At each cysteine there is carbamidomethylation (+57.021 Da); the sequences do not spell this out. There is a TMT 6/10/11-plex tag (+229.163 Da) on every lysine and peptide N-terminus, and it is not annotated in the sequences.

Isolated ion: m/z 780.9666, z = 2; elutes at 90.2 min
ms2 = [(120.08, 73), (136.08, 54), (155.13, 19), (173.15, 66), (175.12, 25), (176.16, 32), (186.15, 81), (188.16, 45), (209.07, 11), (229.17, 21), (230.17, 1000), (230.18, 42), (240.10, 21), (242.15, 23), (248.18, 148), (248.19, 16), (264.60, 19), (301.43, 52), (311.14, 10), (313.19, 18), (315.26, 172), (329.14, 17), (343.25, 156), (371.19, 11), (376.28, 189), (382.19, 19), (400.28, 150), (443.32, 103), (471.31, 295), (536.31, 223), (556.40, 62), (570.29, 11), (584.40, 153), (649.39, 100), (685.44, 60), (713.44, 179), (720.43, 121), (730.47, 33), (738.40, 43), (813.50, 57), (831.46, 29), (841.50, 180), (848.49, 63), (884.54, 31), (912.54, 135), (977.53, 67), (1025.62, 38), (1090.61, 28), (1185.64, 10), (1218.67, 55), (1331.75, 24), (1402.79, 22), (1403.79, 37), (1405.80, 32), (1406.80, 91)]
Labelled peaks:
376.28: y1 +K
536.31: y2 +C
649.39: y3 +L
720.43: y4 +A
848.49: y5 +Q
977.53: y6 +E
1090.61: y7 +L
1218.67: y9 +GA
343.25: b1 +L
400.28: b2 +G
471.31: b3 +A
584.40: b4 +L
713.44: b5 +E
841.50: b6 +Q
912.54: b7 +A
1025.62: b8 +L
1185.64: b9 +C
831.46: y5-NH3
315.26: a1
443.32: a3
556.40: a4
685.44: a5
813.50: a6
884.54: a7
242.15: internal-GAL
311.14: internal-EQA-H2O
313.19: internal-QAL
329.14: internal-EQA
371.19: internal-LEQ
230.17: cleaved tag
Proposed peptide: LGALEQALCK [near certain]
Modified residues: only the fixed ones
Elemental formula: C63[13C]8H123N15[15N]2O19S
Calculated mass: 1559.9111 Da
Mass error: +4.8 ppm
Intensity explained: 78%
Backbone bonds with an ion: 9 of 9
Source protein: Nesprin-1 (Syne1, Q6ZWR6)
Species: Mus musculus
Neutral mass: 1559.919 Da

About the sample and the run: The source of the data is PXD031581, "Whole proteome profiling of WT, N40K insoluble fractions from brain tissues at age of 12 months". The sample under study is from Mus musculus. Proteolytic enzyme: trypsin. Run on Q Exactive HF, fragmented with HCD.